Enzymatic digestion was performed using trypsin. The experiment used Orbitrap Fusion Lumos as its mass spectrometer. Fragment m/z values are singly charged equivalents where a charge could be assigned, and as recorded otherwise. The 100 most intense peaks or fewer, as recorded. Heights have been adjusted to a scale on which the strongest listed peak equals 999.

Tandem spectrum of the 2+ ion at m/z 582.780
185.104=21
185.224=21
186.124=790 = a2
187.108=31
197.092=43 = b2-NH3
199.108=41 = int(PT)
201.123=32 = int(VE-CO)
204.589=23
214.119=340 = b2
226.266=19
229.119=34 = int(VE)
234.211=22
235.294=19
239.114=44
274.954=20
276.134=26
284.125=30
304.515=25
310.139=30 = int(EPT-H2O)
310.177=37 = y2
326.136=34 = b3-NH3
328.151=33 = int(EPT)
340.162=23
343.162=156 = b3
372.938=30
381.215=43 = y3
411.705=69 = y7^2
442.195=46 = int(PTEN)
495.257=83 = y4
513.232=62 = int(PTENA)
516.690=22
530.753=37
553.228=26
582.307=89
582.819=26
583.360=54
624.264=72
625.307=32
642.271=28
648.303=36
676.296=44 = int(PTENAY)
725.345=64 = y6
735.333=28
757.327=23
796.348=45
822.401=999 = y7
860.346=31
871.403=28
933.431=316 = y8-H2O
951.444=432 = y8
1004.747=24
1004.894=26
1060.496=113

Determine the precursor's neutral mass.
That works out to 1163.545 Da: (m/z − 1.00728) × 2.

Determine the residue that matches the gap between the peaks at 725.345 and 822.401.
Between the peaks lies a gap of 97.056, matching proline (P), for which the residue mass is 97.053.

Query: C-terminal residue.
K, lysine.

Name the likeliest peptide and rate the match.
NVEPTENAYK [0.99]

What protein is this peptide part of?
Nucleoporin NUP60 (NUP60, P39705), residues 406 to 415.